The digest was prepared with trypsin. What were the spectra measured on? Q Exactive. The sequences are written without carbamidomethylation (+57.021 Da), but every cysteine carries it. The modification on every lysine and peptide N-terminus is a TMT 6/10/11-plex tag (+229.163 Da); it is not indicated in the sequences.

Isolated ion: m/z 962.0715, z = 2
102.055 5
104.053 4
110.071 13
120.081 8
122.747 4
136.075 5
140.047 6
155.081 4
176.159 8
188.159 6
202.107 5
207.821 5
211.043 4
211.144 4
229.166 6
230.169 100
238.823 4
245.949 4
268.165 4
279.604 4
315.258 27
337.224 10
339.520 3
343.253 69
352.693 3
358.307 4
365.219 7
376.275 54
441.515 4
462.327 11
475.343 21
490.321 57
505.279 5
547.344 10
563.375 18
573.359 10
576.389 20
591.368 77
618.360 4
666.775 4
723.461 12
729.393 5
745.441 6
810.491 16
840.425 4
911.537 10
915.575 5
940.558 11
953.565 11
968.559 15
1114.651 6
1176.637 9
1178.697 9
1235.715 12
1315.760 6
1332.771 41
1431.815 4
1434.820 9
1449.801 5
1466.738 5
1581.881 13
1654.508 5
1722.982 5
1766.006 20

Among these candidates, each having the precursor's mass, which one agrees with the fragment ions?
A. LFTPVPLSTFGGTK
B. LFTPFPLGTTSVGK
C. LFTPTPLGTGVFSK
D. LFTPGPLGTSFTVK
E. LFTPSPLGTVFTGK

D, namely LFTPGPLGTSFTVK. A count of matched b and y ions gives 7 for A, 7 for B, 7 for C, 15 for D and 7 for E.

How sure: 99%
Labelled peaks: Imm-F (120.081), internal PG (155.081), internal PL (211.144), whole tag (230.169), internal GPL (268.165), a1+ (315.258), b1+ (343.253), internal PGPL (365.219), y1+ (376.275), a2+ (462.327), y2+ (475.343), b2+ (490.321), a3+ (563.375), b3-H2O+ (573.359), y3+ (576.389), b3+ (591.368), y10++ (618.360), y4+ (723.461), b5+ (745.441), y5+ (810.491), y6+ (911.537), y7+ (968.559), y9+ (1178.697), y10+ (1235.715), y11+ (1332.771)